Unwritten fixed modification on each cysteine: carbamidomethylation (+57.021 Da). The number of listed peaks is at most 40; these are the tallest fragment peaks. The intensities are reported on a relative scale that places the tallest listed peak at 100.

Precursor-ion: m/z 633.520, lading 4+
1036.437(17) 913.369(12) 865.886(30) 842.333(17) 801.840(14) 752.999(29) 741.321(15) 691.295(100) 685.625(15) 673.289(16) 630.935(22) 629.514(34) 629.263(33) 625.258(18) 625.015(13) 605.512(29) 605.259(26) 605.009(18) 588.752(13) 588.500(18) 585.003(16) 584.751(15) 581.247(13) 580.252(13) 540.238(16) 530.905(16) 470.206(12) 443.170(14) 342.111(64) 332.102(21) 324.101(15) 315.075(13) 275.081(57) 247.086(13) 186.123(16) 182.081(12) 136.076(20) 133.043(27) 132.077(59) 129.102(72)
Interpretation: NCGKPGHLARDCDHADEQKCY
Posterior probability: 90%
Theoretical neutral mass: 2530.0536 Da | Matched intensity: 65% | Backbone bonds with an ion: 10 of 20 | Protein: CCHC-type zinc finger nucleic acid binding protein (CNBP, P62633) | Residues: 100-120 | Taxon: Homo sapiens | Observed mass: 2530.051 Da | Order not fixed by the main ion series: P5-D13, D16-Q18
Peaks accounted for:
133.043	imm C(cam)
136.076	imm Y
182.081	y_1
186.123	internal GK
247.086	a_2
275.081	b_2
315.075	b_3-NH3
324.101	y_2-H2O
332.102	b_3
342.111	y_2
443.170	b_4-NH3
470.206	y_3
540.238	b_14³⁺
580.252	y_4-H2O
605.009	y_20⁴⁺
605.259	y_20⁴⁺ iso1
605.512	y_20⁴⁺ iso2
629.263	prec-NH3⁴⁺
629.514	prec-NH3⁴⁺ iso1
691.295	y_17³⁺
741.321	b_13²⁺
752.999	y_19³⁺
842.333	y_6
913.369	y_7
1036.437	y_17²⁺

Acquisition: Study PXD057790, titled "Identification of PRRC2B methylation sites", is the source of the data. The sample was taken from Homo sapiens. Anti-HA immunoprecipitation from HEK 293T cells; S-trap digestion with chymotrypsin, reduction and alkylation, Oasis HLB cleanup; nanoAcquity nanoLC on Q Exactive Plus, DDA Top10; Proteome Discoverer search for arginine methylation. Sample conditions: strain: HEK 293T; extract: chymotrypsin digest. Proteins were subjected to digestion with chymotrypsin. The fragmentation method was HCD.